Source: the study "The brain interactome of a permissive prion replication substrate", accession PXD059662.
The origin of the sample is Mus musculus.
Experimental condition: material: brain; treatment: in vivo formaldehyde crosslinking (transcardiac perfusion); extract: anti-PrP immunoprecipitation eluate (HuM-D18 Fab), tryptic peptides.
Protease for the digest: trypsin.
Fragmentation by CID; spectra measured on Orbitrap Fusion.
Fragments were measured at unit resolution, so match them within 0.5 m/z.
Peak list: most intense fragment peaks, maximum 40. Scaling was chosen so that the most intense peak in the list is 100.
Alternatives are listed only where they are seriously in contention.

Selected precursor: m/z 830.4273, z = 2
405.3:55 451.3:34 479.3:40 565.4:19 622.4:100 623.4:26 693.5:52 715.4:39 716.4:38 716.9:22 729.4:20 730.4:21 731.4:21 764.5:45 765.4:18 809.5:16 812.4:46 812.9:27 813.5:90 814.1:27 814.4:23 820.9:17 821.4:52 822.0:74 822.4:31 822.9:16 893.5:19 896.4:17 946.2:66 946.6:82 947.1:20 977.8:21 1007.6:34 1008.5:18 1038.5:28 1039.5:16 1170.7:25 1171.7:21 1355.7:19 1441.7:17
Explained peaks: y1+ +K[iTRAQ8plex] = 451.3, y2+ +N = 565.4, y3+ +G = 622.4, y4+ +A = 693.5, y5+ +A = 764.5, y6+ +E = 893.5, y7+ +N = 1007.6, y8+ +Y = 1170.7, y10++ +VY = 716.9, b7+ = 896.4, b9+ +AA = 1038.5, prec-H2O++ = 821.4, y3+ 13C = 623.4, y5+ 13C = 765.4, y7+ 13C = 1008.5, b9+ 13C = 1039.5, y8+ 13C = 1171.7
Proposed sequence: INVYYNEAAGNK[iTRAQ8plex]
Certainty: secure
PTMs: an iTRAQ 8-plex tag on K12
Error: -10.3 ppm
Intensity explained: 40%
Bond coverage: 9 of 11
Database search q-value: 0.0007
Residues the ladder does not order: I1-N2, V3-Y4